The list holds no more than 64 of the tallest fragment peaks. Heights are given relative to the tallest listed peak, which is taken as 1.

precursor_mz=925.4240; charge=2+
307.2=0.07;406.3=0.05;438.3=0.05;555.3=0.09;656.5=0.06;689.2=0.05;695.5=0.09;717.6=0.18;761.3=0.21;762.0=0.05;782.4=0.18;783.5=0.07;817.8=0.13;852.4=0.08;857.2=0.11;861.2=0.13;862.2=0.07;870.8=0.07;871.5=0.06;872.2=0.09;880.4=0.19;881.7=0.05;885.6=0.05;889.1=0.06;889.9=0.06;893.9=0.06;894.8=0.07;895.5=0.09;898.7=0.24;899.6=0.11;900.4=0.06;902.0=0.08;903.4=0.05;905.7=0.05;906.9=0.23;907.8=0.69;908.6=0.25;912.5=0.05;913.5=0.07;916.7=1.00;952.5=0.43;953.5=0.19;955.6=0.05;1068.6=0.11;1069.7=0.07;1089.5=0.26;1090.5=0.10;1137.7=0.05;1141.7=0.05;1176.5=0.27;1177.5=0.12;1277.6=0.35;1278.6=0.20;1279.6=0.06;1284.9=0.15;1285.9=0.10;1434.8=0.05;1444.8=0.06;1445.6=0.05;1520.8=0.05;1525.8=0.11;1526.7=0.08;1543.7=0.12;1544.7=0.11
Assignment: ESLSGVTSHGLSC[Carbamidomethyl]EVC[Carbamidomethyl]K - 0.99
Modified residues: carbamidomethylation on C13 and carbamidomethylation on C16
Theoretical neutral mass: 1848.8346 Da
Precursor error: -0.6 ppm
Share of listed intensity explained: 59%
Bond coverage: 12 of 16
Protein's organism: Mus musculus
Marked peaks: 916.7 p-H2O++ | 952.5 y(8) | 1277.6 y(11) | 1176.5 y(10) | 1089.5 y(9) | 761.3 b(8) or y(14)++ | 1278.6 y(11) 13C | 880.4 b(9)-H2O | 953.5 y(8) 13C | 782.4 y(6) | 717.6 y(13)++ | 861.2 y(16)++ | 1177.5 y(10) 13C | 1543.7 b(15) | 1525.8 b(15)-H2O | 1068.6 b(11) | 1544.7 b(15) 13C | 1090.5 y(9) 13C | 895.5 y(7) | 695.5 y(5) | 555.3 b(6)-H2O | 783.5 y(6) 13C | 307.2 y(2) | 1069.7 b(11) 13C | 1444.8 b(14) | 656.5 b(7)-H2O | 1520.8 y(14) | 406.3 y(3) | 955.6 b(10) | 1445.6 b(14) 13C | 1137.7 b(12)-H2O

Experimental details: Taxonomy: Mus musculus. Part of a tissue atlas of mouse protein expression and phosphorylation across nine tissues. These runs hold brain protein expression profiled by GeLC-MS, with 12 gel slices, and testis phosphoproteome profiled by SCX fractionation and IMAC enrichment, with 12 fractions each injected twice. Sample details: run type: fraction series; material: brain; extract: whole proteome, in-gel tryptic digest; fraction: 4. The protease used was trypsin. These are CID spectra acquired on LTQ Orbitrap. Fragment masses are of low resolution, good to about 0.5 m/z.